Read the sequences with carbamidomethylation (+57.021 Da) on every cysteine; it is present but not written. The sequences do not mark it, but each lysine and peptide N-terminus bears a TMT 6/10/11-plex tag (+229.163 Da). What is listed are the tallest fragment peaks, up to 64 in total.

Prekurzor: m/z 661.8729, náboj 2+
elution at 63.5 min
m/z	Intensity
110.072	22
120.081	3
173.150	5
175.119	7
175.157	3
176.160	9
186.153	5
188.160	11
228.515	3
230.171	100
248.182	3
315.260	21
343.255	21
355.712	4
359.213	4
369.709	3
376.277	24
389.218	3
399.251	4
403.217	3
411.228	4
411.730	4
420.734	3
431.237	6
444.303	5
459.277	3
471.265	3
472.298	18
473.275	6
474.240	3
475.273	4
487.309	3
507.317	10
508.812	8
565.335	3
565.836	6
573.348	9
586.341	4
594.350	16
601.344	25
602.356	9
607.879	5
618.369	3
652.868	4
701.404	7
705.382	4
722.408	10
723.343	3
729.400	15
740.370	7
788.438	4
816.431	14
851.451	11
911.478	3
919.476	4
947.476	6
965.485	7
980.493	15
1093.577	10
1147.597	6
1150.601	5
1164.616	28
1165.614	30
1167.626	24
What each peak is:
- 376.277: y1
- 507.317: y2
- 594.350: y3
- 722.408: y4
- 851.451: y5
- 980.493: y6
- 343.255: b1
- 472.298: b2
- 601.344: b3
- 729.400: b4
- 816.431: b5
- 947.476: b6
- 705.382: y4-NH3
- 315.260: a1
- 444.303: a2
- 573.348: a3
- 701.404: a4
- 788.438: a5
- 919.476: a6
- 652.868: precursor-H2O²⁺
- 230.171: whole tag
Ranked matches: {"LEEQSMK": 0.99}
Modifications: only the fixed ones; Formula: C51[13C]8H101N11[15N]2O18S; Calculated mass: 1321.7317 Da; Precursor error: -0.4 ppm; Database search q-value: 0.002; Protein match: Methionine--tRNA ligase, cytoplasmic (MES1, P00958); Location: 311-317; Protein's organism: Saccharomyces cerevisiae; Precursor neutral mass: 1321.731 Da; Peptide ends: one end was not made by the enzyme; Order taken from the database: none

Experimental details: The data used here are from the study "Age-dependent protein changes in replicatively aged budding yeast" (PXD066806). The sample is from Saccharomyces cerevisiae. Peptides were produced with trypsin as the protease. Acquisition instrument: Q Exactive.